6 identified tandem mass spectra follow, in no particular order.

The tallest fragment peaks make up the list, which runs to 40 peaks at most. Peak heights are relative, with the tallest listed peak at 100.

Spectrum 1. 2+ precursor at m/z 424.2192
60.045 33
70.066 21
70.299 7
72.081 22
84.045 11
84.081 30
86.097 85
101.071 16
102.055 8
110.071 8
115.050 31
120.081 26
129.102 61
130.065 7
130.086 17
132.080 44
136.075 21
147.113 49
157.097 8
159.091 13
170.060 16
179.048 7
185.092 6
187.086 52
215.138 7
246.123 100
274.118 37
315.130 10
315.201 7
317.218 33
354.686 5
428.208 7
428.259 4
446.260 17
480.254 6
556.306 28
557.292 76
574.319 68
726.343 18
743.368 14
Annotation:
60.045: a1+
84.045: immonium E-H2O
84.081: immonium K-NH3
86.097: immonium L/I
101.071: immonium Q
102.055: immonium E
129.102: y1-H2O+
130.086: y1-NH3+
147.113: y1+
159.091: immonium W
246.123: a2+
274.118: b2+
315.130: internal QEG
317.218: y3+
446.260: y4+
556.306: y5-H2O+
557.292: y5-NH3+
574.319: y5+
743.368: y6-NH3+
Proposed sequence: SWQEGLK
Conf.: 98%
Lower-ranked matches: none in contention

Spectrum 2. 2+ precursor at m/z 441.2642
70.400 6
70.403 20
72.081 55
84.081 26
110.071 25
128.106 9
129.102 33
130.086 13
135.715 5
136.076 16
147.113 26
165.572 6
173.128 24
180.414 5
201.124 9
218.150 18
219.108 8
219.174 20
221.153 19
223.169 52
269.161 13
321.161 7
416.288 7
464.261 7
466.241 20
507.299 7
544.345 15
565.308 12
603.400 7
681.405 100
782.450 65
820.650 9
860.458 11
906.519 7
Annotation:
72.081: immonium V
84.081: immonium K-NH3
110.071: immonium H
129.102: y1-H2O+
130.086: y1-NH3+
147.113: y1+
173.128: a2+
201.124: b2+
218.150: y2+
416.288: y4+
464.261: internal HQVV
466.241: b4+
544.345: y5+
565.308: b5+
681.405: y6+
782.450: y7+
Proposed sequence: VTHQVVAK
Conf.: 99%
Lower-ranked matches: none in contention

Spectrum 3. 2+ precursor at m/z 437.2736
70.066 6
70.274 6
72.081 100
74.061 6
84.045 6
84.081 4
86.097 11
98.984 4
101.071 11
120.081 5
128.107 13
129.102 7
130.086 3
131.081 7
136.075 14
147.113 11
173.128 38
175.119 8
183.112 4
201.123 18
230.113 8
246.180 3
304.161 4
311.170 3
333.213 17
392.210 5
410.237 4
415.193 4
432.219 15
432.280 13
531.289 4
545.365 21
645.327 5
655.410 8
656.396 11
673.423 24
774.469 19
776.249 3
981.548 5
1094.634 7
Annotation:
72.081: immonium V
74.061: immonium T
84.045: immonium Q-NH3
84.081: immonium K-NH3
86.097: immonium L/I
101.071: immonium Q
129.102: y1-H2O+
130.086: y1-NH3+
147.113: y1+
173.128: a2+
183.112: b2-H2O+
201.123: b2+
230.113: internal TQ
246.180: y2+
311.170: b3-H2O+
333.213: y3+
432.280: y4+
545.365: y5+
655.410: y6-H2O+
656.396: y6-NH3+
673.423: y6+
774.469: y7+
Proposed sequence: VTQIVSVK
Conf.: 99%
Lower-ranked matches: none in contention

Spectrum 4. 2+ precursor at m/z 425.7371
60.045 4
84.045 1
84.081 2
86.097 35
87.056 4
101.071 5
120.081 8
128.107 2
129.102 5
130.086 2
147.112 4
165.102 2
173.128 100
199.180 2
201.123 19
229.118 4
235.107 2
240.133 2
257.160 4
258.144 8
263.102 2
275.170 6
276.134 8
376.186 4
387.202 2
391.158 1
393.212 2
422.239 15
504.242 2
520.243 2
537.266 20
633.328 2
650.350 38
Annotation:
60.045: a1+
84.045: immonium Q-NH3
84.081: immonium K-NH3
86.097: immonium L/I
101.071: immonium Q
120.081: immonium F
129.102: y1-H2O+
130.086: y1-NH3+
147.112: y1+
173.128: a2+
201.123: b2+
229.118: internal ID
235.107: internal DF-CO
257.160: y2-H2O+
258.144: y2-NH3+
263.102: internal DF
275.170: y2+
276.134: internal FQ
376.186: internal IDF
391.158: internal DFQ
422.239: y3+
504.242: internal IDFQ
520.243: y4-NH3+
537.266: y4+
633.328: y5-NH3+
650.350: y5+
Proposed sequence: SLIDFQK
Conf.: 99%
Lower-ranked matches: none in contention

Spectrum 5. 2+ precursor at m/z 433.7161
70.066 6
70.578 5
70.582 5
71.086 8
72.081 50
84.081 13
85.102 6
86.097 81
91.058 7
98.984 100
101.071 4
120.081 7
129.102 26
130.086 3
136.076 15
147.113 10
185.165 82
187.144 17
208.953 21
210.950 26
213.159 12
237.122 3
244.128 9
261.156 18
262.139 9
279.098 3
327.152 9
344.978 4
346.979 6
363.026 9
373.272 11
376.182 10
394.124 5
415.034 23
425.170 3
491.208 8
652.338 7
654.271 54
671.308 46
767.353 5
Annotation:
72.081: immonium V
84.081: immonium K-NH3
86.097: immonium L/I
129.102: y1-H2O+
130.086: y1-NH3+
136.076: immonium Y
147.113: y1+
185.165: a2+
213.159: b2+
244.128: y2-NH3+
261.156: y2+
279.098: internal YD
376.182: y3+
394.124: internal YDD
491.208: y4+
654.271: y5+
767.353: y6+
Proposed sequence: VIYDDNK
Conf.: 99%
Lower-ranked matches: none in contention

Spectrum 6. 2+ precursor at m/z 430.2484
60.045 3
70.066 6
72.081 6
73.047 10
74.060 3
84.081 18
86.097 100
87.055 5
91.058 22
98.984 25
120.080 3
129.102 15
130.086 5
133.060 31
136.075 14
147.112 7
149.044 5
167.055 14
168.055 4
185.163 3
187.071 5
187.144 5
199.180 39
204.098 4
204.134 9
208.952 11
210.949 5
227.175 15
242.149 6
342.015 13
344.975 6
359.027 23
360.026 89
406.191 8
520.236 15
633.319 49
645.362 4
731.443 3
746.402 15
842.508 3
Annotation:
60.045: immonium S
84.081: immonium K-NH3
86.097: immonium L/I
87.055: immonium N
129.102: y1-H2O+
130.086: y1-NH3+
147.112: y1+
199.180: a2+
204.134: y2+
227.175: b2+
406.191: y4+
520.236: y5+
633.319: y6+
746.402: y7+
Proposed sequence: ILLNSDGK
Conf.: 99%
Lower-ranked matches: none in contention

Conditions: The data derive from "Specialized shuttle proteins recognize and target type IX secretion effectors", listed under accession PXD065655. The sample was obtained from Flavobacterium johnsoniae. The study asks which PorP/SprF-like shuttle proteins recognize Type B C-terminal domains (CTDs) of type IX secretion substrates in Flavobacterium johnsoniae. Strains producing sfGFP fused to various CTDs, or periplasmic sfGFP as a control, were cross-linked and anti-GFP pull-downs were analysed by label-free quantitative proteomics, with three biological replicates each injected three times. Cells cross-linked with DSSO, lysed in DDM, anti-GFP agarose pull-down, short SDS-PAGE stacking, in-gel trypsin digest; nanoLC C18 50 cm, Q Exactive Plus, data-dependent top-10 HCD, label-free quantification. Sample details: strain: CJ1827 (streptomycin-resistant derivative of ATCC 17061); material: cell lysate; medium: Casitone Yeast Extract (CYE); extract: anti-GFP co-immunoprecipitation after DSSO cross-linking. For digestion, trypsin was used. Analysis was carried out on Q Exactive Plus. The software merged each recognised isotope cluster into one peak at charge 1.